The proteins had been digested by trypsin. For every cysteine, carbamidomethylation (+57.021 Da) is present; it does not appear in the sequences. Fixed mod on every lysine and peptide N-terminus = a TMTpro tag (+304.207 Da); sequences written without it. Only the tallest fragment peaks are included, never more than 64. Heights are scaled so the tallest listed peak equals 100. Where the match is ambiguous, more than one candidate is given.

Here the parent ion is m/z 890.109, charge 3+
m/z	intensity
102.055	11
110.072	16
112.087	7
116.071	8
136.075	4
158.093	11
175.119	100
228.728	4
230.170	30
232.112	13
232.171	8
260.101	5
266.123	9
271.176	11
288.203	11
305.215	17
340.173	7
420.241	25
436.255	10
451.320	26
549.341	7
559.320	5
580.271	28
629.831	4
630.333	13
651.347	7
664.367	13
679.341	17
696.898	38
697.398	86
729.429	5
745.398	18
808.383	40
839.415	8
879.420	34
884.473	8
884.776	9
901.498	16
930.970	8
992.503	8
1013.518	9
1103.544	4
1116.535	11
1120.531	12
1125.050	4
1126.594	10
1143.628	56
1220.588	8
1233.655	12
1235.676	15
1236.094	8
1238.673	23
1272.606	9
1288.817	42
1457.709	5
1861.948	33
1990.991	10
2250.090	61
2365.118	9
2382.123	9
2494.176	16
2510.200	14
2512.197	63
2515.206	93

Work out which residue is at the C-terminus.
Arginine, R.

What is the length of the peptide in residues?
20 residues in total.

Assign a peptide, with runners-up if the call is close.
DCVEALTTSEDIERWEAALR (confidence 99%)

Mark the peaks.
- immonium E, 102.055
- immonium R-NH3, 112.087
- y1-NH3, 158.093
- y1, 175.119
- y2-NH3, 271.176
- y2, 288.203
- whole tag, 305.215
- b1, 420.241
- y5, 559.320
- b2, 580.271
- y10 2+, 629.831
- a3, 651.347
- b3, 679.341
- y6, 745.398
- b4, 808.383
- b5, 879.420
- y7-NH3, 884.473
- y7, 901.498
- y16 2+, 930.970
- b6, 992.503
- y8-NH3, 1013.518
- y19-NH3 2+, 1116.535
- y19 2+, 1125.050
- y9-NH3, 1126.594
- y9, 1143.628
- y12-NH3, 1457.709

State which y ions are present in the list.
y1, y2, y5, y6, y7, y9, y10, y16 and y19.